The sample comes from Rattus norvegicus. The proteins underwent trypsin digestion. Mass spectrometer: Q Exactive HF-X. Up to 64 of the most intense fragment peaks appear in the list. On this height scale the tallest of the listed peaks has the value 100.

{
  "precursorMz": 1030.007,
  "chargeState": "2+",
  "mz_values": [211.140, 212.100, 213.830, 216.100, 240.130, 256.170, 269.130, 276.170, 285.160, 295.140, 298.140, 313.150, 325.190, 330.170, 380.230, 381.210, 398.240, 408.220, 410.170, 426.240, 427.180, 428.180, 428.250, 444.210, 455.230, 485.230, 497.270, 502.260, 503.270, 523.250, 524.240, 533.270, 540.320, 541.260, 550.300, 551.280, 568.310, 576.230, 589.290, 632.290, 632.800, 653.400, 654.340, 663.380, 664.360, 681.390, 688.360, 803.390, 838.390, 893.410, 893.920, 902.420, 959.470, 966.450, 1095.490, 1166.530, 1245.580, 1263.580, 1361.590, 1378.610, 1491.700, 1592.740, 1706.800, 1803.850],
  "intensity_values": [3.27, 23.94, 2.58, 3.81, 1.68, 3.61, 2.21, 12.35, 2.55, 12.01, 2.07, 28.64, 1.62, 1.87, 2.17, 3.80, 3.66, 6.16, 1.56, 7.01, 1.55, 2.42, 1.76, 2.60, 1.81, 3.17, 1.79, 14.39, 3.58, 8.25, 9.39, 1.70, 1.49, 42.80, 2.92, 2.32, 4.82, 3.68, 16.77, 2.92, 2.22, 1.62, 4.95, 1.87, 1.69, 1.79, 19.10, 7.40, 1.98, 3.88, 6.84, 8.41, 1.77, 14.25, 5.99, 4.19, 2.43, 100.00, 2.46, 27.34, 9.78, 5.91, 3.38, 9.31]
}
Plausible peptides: {"AALPNTLDPAEYDVSPETR": "99%"}
Modifications: none; Chemical formula: C89H139N23O33; Monoisotopic mass: 2057.9906 Da; Backbone bonds with an ion: 14 of 18; Measured neutral mass: 2057.999 Da; Cleavage: one end was not made by the enzyme
Assignments: 1263.580: y11; 541.260: internal PNTLD; 313.150: internal PNT; 1378.610: y12; 688.360: y6; 589.290: y5; 502.260: y4; 966.450: y8; 276.170: y2; 295.140: internal PNT-H2O; 1491.700: y13; 1803.850: y16; 902.420: y16++; 803.390: y7; 893.920: y16-NH3++; 1095.490: y9; 1592.740: y14; 568.310: b6; 1166.530: y10; 893.410: y16-H2O++; 576.230: internal PAEYD; 256.170: b3; 1706.800: y15; 485.230: y4-NH3; 632.290: y11++; 550.300: b6-H2O; 444.210: internal NTLD; 1361.590: y12-NH3; 1245.580: y11-H2O; 551.280: b6-NH3; 298.140: internal PAE; 663.380: b7-H2O; 681.390: b7; 664.360: b7-NH3; 653.400: a7